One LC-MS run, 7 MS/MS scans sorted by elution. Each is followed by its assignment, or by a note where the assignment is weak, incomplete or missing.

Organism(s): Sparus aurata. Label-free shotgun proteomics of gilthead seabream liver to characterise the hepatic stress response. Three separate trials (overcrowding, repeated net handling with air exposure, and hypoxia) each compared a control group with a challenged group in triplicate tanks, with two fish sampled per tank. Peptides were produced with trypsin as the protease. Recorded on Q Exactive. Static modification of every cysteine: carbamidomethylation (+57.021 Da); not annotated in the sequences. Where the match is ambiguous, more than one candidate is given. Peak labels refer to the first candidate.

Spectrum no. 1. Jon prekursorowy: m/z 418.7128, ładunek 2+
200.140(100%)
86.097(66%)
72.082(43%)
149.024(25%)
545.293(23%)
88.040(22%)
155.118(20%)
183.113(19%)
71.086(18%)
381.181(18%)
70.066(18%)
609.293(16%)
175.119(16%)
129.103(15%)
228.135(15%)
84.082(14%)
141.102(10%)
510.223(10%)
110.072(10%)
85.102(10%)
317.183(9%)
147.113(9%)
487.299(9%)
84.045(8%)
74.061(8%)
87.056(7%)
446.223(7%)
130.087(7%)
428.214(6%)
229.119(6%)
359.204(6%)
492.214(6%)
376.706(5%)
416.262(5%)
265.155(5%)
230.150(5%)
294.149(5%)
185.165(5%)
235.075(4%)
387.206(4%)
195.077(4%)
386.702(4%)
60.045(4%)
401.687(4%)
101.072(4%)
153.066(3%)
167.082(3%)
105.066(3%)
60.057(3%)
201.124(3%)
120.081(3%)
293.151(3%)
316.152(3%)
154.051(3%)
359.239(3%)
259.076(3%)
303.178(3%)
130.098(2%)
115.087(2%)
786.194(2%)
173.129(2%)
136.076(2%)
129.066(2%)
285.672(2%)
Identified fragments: y1+ at 147.11, y2+ at 294.15, y3+ at 381.18, y4+ at 510.22, y5+ at 609.29, b2+ at 228.14, y1-H2O+ at 129.10, y1-NH3+ at 130.09, y2-CH4SO+ at 230.15, y3-CH4SO+ at 317.18, y4-CH4SO+ at 446.22, y4-H2O+ at 492.21, y5-CH4SO+ at 545.29, a1+ at 87.06, a2+ at 200.14, internal VE-CO at 201.12, internal VE at 229.12, internal SM(ox) at 235.08, internal VES at 316.15, imm(S) at 60.05, imm(V) at 72.08, imm(E-H2O) at 84.05, imm(K-NH3) at 84.08, imm(L/I) at 86.10
Rank 1: NIVESM(ox)K
Chance of being right: 0.85

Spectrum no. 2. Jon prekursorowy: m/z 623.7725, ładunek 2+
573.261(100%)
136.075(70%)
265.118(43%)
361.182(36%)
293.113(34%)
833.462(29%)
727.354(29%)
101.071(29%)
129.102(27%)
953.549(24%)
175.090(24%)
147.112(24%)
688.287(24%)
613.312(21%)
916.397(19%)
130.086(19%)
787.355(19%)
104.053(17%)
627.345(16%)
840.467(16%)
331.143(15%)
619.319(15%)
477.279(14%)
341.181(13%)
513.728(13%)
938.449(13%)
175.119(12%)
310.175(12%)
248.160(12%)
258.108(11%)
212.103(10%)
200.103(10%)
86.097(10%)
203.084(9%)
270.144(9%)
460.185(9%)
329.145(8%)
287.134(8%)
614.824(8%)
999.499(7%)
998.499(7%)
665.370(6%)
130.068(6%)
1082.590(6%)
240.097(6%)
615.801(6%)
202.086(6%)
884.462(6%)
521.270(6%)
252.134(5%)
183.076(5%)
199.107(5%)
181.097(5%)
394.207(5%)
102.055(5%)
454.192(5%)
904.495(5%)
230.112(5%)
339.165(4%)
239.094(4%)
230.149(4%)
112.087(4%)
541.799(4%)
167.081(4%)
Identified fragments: y1+ at 175.12, y3+ at 361.18, y5+ at 573.26, y5++ at 287.13, y6+ at 688.29, y7+ at 787.36, y8+ at 916.40, b2+ at 203.08, b3+ at 331.14, b4+ at 460.19, y9-H2O++ at 513.73, a2+ at 175.09, internal AQE at 329.15, imm(Q) at 101.07, imm(E) at 102.06, imm(M) at 104.05, imm(R-NH3) at 112.09
Rank 1: MAQEVDPDGER
Chance of being right: 0.99
Likely co-fragmented peptide: YELGRPPANTK (2+, m/z 623.33): y1+ at 147.11, y2+ at 248.16, b2+ at 293.11, b5+ at 619.32, y6+ at 627.35, y8+ at 840.47, b8+ at 884.46, y9+ at 953.55, b9+ at 998.50, y10+ at 1082.59

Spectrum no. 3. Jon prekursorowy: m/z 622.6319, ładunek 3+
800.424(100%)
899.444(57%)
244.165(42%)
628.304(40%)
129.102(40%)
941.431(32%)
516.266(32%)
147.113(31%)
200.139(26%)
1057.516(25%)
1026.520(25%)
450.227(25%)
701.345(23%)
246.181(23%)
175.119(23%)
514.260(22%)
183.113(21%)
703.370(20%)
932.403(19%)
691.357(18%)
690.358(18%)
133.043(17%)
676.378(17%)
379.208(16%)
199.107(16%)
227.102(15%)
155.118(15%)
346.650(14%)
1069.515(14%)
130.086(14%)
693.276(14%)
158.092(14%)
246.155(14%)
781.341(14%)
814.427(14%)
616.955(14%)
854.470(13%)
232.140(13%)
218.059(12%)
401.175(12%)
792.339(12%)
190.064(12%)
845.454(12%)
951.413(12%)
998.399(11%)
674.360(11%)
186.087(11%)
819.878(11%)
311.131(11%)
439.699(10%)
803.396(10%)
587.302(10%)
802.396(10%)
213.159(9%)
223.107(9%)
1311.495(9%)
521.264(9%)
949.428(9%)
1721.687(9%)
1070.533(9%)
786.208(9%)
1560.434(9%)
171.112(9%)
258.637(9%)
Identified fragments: y1+ at 175.12, y2+ at 232.14, y3+ at 379.21, y4+ at 516.27, y4++ at 258.64, y5+ at 587.30, y6+ at 701.35, y7+ at 802.40, y8+ at 899.44, y8++ at 450.23, y10+ at 1057.52, y16++ at 819.88, y1-NH3+ at 158.09, b6-H2O++ at 311.13, b7-NH3+ at 693.28, b7-H2O++ at 346.65, b8-NH3+ at 792.34, b9-H2O++ at 439.70, b10-H2O+ at 949.43, a2+ at 200.14, p-NH3+++ at 616.96, imm(C(cam)) at 133.04, y7+ M+1 at 803.40
Rank 1: QVGCGHAVSAPTNAHFGR
Chance of being right: 0.99

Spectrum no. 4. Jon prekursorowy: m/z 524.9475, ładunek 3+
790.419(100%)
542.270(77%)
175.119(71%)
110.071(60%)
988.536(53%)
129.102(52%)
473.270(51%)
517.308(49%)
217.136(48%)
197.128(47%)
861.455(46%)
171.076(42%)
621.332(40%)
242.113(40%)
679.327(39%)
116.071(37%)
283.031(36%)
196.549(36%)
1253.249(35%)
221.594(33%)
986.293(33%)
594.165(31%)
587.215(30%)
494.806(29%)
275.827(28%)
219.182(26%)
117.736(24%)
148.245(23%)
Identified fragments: none made
Rank 1: not identified

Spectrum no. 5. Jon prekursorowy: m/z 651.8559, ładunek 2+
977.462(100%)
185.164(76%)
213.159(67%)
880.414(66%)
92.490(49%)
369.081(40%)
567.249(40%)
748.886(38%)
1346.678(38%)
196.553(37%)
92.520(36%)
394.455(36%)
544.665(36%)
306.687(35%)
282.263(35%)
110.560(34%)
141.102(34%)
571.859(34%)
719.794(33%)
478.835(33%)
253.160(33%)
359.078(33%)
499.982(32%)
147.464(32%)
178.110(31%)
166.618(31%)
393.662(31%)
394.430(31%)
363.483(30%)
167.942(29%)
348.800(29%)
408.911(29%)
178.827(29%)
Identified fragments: y5+ at 567.25, y8+ at 880.41, y9+ at 977.46, b2+ at 213.16, a2+ at 185.16
Rank 1: LVIPAELGYGDR
Chance of being right: 0.90

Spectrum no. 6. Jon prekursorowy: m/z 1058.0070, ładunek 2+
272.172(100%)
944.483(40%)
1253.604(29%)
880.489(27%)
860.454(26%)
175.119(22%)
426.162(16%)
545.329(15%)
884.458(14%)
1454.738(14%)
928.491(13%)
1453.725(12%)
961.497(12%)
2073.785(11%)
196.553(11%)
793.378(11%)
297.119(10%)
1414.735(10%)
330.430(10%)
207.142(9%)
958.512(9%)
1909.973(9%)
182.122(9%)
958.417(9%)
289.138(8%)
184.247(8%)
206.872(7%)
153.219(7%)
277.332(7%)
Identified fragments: none made
Rank 1: no peptide assigned

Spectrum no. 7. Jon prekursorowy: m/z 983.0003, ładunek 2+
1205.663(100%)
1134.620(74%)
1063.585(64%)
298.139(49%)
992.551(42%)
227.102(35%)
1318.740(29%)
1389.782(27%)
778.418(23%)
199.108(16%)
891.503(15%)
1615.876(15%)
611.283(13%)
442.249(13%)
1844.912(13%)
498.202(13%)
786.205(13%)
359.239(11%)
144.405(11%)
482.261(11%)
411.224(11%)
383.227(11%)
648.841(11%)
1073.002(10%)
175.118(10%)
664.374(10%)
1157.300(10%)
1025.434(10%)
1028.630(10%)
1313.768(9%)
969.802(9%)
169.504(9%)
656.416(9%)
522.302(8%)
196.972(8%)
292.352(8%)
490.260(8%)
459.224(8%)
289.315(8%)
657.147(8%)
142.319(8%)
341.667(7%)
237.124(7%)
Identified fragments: none made
Rank 1: unknown